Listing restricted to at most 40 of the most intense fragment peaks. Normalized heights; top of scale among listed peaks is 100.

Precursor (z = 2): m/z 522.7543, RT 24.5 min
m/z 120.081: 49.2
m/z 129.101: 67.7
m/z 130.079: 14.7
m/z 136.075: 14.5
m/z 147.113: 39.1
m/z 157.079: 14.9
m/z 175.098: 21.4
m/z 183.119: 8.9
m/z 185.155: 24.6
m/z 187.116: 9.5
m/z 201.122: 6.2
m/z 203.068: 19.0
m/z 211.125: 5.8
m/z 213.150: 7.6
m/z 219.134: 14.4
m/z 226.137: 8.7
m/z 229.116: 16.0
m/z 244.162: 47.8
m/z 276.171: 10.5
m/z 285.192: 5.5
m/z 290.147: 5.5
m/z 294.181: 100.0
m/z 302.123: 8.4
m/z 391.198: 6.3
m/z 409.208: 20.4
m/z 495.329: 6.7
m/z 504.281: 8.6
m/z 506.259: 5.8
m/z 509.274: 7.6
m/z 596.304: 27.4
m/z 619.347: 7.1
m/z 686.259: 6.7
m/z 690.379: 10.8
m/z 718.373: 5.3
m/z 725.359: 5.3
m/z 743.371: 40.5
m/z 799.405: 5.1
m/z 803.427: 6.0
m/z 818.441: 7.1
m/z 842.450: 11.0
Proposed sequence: SDVFSTNFK
Est. probability: 99%
Molecular formula: C47H69N11O16 | Mass error: +1.6 ppm | Share of listed intensity explained: 55% | Bond coverage: 6 of 8 | Observed mass: 1043.494 Da | Specificity: one end was not made by the enzyme | Order not fixed by the main ion series: S1-D2, T6-N7
Identified fragments:
m/z 120.081: 49.2 [F immonium]
m/z 129.101: 67.7 [y1-H2O]
m/z 130.079: 14.7 [unknown]
m/z 136.075: 14.5 [unknown]
m/z 147.113: 39.1 [y1]
m/z 157.079: 14.9 [unknown]
m/z 175.098: 21.4 [unknown]
m/z 183.119: 8.9 [unknown]
m/z 185.155: 24.6 [unknown]
m/z 187.116: 9.5 [unknown]
m/z 201.122: 6.2 [unknown]
m/z 203.068: 19.0 [b2]
m/z 211.125: 5.8 [unknown]
m/z 213.150: 7.6 [unknown]
m/z 219.134: 14.4 [unknown]
m/z 226.137: 8.7 [unknown]
m/z 229.116: 16.0 [unknown]
m/z 244.162: 47.8 [unknown]
m/z 276.171: 10.5 [y2-H2O]
m/z 285.192: 5.5 [unknown]
m/z 290.147: 5.5 [y5-NH3^2]
m/z 294.181: 100.0 [y2]
m/z 302.123: 8.4 [unknown]
m/z 391.198: 6.3 [y3-NH3]
m/z 409.208: 20.4 [unknown]
m/z 495.329: 6.7 [unknown]
m/z 504.281: 8.6 [unknown]
m/z 506.259: 5.8 [unknown]
m/z 509.274: 7.6 [y4]
m/z 596.304: 27.4 [y5]
m/z 619.347: 7.1 [unknown]
m/z 686.259: 6.7 [unknown]
m/z 690.379: 10.8 [unknown]
m/z 718.373: 5.3 [unknown]
m/z 725.359: 5.3 [y6-H2O]
m/z 743.371: 40.5 [y6]
m/z 799.405: 5.1 [unknown]
m/z 803.427: 6.0 [unknown]
m/z 818.441: 7.1 [unknown]
m/z 842.450: 11.0 [y7]

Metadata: Cleaved with trypsin.